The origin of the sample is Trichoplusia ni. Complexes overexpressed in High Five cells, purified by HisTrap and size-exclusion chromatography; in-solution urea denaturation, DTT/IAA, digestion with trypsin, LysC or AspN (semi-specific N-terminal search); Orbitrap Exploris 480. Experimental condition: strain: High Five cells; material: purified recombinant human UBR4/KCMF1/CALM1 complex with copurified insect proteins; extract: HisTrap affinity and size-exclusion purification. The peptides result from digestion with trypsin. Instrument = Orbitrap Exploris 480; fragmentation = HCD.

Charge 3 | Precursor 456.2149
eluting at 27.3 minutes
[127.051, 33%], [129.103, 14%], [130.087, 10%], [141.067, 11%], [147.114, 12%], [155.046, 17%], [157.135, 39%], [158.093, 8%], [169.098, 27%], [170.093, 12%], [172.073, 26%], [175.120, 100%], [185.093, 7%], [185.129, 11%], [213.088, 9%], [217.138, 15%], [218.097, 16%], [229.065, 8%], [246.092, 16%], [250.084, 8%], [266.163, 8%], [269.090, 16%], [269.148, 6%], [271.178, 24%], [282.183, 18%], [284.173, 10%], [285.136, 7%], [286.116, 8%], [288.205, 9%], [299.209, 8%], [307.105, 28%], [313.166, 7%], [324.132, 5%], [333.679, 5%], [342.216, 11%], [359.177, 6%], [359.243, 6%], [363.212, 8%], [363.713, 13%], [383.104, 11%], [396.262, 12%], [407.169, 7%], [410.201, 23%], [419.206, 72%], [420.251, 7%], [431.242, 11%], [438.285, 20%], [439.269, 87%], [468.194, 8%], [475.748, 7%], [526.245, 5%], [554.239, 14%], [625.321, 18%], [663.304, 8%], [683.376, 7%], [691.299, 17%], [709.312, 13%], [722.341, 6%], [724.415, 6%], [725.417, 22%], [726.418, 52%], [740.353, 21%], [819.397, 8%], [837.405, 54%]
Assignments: {"129.103": "y1-H2O", "130.087": "y1-NH3", "147.114": "y1", "155.046": "b2-NH3", "172.073": "b2", "266.163": "y2-H2O", "269.090": "b3-NH3", "284.173": "y2", "286.116": "b3", "313.166": "y5++", "359.177": "internal NMI", "407.169": "internal PN[Deamidated]GH", "419.206": "y7++", "431.242": "y3", "475.748": "y8++", "554.239": "internal PN[Deamidated]GHF", "625.321": "y5", "691.299": "internal PN[Deamidated]GHFH", "740.353": "y6", "837.405": "y7"}
Call: GNNMIPN[Deamidated]GHFHK 0.99
Modifications: deamidation on N7
Formula: C59H87N19O17S
Calculated monoisotopic mass: 1365.6248 Da
Mass error: -1.4 ppm
Intensity explained: 32%
Bond coverage: 9 of 11
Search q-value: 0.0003
Species: Trichoplusia ni
Measured neutral mass: 1365.623 Da
Order taken from the database: G1-N2, G8-H9